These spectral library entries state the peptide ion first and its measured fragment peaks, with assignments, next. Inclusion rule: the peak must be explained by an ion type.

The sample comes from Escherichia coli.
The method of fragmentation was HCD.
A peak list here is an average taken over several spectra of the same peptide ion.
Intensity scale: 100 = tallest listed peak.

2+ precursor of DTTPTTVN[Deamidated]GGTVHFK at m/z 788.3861
* 129.102 -> 15 y1-H2O
* 147.113 -> 15 y1
* 189.087 -> 12 a2
* 199.072 -> 51 b2-H2O
* 217.082 -> 17 b2
* 285.134 -> 14 int. HF
* 294.181 -> 28 y2
* 300.119 -> 58 b3-H2O
* 399.225 -> 8 int. PTTV
* 431.241 -> 44 y3
* 514.252 -> 15 int. PTTVN[Deamidated]
* 521.770 -> 9 y10-H2O^2+
* 530.308 -> 9 y4
* 620.820 -> 11 y12-H2O^2+
* 629.827 -> 62 y12^2+
* 688.377 -> 9 y6
* 745.401 -> 52 y7
* 842.414 -> 9 y8-H2O
* 860.428 -> 100 y8
* 959.497 -> 40 y9
* 1060.545 -> 39 y10
* 1161.592 -> 21 y11
* 1258.646 -> 49 y12
Confidence: 99%

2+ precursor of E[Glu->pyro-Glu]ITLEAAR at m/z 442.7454
* 129.111 -> 4 imm R
* 175.117 -> 22 y1
* 197.126 -> 22 a2
* 225.121 -> 6 b2
* 243.132 -> 8 int. LE
* 246.153 -> 11 y2
* 280.163 -> 4 y5^2+
* 308.158 -> 8 b3-H2O
* 317.190 -> 48 y3
* 326.168 -> 21 b3
* 421.243 -> 4 b4-H2O
* 428.222 -> 9 y4-H2O
* 446.231 -> 100 y4
* 559.313 -> 28 y5
* 660.362 -> 15 y6
Confidence: 99%